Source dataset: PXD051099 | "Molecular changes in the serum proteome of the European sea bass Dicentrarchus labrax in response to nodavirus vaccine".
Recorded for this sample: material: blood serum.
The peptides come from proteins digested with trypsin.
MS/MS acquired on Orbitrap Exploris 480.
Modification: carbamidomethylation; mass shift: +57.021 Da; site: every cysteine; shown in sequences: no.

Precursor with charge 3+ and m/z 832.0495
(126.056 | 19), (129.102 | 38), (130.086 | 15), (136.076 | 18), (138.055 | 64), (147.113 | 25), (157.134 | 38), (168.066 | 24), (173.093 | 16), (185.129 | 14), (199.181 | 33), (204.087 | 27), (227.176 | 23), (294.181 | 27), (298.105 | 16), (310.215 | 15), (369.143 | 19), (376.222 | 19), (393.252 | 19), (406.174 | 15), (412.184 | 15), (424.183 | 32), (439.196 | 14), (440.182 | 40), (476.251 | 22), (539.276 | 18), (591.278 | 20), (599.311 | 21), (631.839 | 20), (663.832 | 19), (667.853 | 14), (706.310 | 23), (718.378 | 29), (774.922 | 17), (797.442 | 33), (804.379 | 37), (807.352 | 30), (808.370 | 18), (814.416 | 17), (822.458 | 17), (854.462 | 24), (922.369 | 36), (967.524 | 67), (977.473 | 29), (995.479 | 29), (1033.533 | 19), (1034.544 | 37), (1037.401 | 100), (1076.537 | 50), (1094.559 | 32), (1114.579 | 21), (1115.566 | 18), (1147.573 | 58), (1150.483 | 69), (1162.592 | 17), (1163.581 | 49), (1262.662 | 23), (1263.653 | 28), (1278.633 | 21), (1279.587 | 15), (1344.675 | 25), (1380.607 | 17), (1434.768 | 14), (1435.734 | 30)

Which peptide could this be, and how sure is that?
ALQNRVDGLM(+15.99)TEIDDTDDNNTK, almost certain, 99%

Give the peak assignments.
{"y1": 147.113, "y4": 476.251, "y5": 591.278, "y6": 706.310, "y7": 807.352, "y8": 922.369, "y9": 1037.401, "y10": 1150.483, "y12": 1380.607, "b2": 185.129, "b7": 797.442, "b8": 854.462, "b9": 967.524, "b10": 1114.579, "b12": 1344.675, "y1-H2O": 129.102, "y1-NH3": 130.086, "y3-NH3^2+": 173.093, "b11-H2O^2+": 599.311, "b12-H2O^2+": 663.832, "a2": 157.134}

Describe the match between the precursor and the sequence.
Theoretical m/z 832.0503; mass error -0.9 ppm.

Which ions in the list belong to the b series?
b2, b7, b8, b9, b10 and b12.

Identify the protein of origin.
B30.2/SPRY domain-containing protein (si:ch211-14a17.10, A0A8P4GA14), residues 562 to 583.